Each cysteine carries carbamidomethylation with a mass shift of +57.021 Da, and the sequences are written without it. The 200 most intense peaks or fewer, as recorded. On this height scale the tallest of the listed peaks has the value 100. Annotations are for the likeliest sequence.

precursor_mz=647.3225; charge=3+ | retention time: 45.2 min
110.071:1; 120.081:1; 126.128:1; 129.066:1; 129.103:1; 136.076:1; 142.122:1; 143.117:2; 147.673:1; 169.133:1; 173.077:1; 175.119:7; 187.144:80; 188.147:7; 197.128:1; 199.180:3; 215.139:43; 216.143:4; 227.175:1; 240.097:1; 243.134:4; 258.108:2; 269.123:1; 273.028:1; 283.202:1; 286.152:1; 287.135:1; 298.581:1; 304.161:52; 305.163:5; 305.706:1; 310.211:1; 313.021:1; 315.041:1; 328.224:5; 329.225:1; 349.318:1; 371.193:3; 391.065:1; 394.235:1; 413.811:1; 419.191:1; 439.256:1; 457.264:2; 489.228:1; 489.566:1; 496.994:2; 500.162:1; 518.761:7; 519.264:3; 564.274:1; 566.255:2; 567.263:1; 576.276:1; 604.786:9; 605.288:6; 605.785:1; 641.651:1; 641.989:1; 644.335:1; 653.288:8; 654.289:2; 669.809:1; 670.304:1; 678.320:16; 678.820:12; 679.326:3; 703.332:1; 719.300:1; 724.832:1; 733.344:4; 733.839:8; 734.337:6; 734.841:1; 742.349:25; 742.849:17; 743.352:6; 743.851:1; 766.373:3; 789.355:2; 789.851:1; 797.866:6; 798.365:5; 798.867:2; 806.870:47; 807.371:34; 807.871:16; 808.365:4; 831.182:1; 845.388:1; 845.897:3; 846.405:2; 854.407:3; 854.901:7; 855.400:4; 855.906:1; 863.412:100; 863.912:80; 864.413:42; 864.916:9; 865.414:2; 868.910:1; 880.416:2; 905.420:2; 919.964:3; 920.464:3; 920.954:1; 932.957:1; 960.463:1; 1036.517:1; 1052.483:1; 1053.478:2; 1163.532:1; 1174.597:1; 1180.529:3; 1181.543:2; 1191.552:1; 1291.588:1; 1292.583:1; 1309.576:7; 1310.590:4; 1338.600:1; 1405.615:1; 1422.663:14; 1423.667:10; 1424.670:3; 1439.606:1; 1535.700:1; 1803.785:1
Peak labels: 120.081 immonium F, 175.119 y1, 187.144 a2, 188.147 a2 isotope, 197.128 b2-H2O, 199.180 int(LL-CO), 215.139 b2, 216.143 b2 isotope, 227.175 int(LL), 240.097 int(EQ-H2O), 243.134 int(LE), 258.108 int(EQ), 286.152 y2-H2O, 287.135 y2-NH3, 304.161 y2, 305.163 y2 isotope, 310.211 b3-H2O, 328.224 b3, 329.225 b3 isotope, 371.193 int(LEQ), 419.191 y3, 439.256 b4-H2O, 457.264 b4, 518.761 y8^2, 519.264 y8^2 isotope, 566.255 y4, 567.263 y4 isotope, 576.276 y9^2, 604.786 y10^2, 605.288 y10^2 isotope, 605.785 y10^2 2nd isotope, 641.651 prec-NH3^3, 641.989 prec-NH3^3 isotope, 644.335 b11^2, 653.288 y5, 654.289 y5 isotope, 669.809 y11-NH3^2, 670.304 y11-NH3^2 isotope, 678.320 y11^2, 678.820 y11^2 isotope, 679.326 y11^2 2nd isotope, 733.344 y12-H2O^2, 733.839 y12-NH3^2, 734.337 y12-NH3^2 isotope, 734.841 y12-NH3^2 2nd isotope, 742.349 y12^2, 742.849 y12^2 isotope, 743.352 y12^2 2nd isotope, 743.851 y12^2 3rd isotope, 766.373 y6, 797.866 y13-H2O^2, 798.365 y13-H2O^2 isotope, 798.867 y13-H2O^2 2nd isotope, 806.870 y13^2, 807.371 y13^2 isotope, 807.871 y13^2 2nd isotope, 808.365 y13^2 3rd isotope, 854.407 y14-H2O^2, 854.901 y14-NH3^2, 855.400 y14-NH3^2 isotope, 855.906 y14-NH3^2 2nd isotope, 863.412 y14^2, 863.912 y14^2 isotope, 864.413 y14^2 2nd isotope, 864.916 y14^2 3rd isotope, 880.416 y7, 1036.517 y8, 1338.600 y11-NH3
Matches: {"TLLEQFGDRNLSFDER": "secure, 99%"}
PTMs: none | Monoisotopic mass: 1938.9436 Da | Error: +1.1 ppm | Bonds covered: 14 of 15 | Source protein: Ubiquitin carboxyl-terminal hydrolase 25 (USP25, Q9UHP3) | Location: 824-839 | Protein's organism: Homo sapiens | Order not fixed by the main ion series: T1-L2

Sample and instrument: Sample origin: Homo sapiens. The protease used was trypsin. Note that fragmentation was by HCD.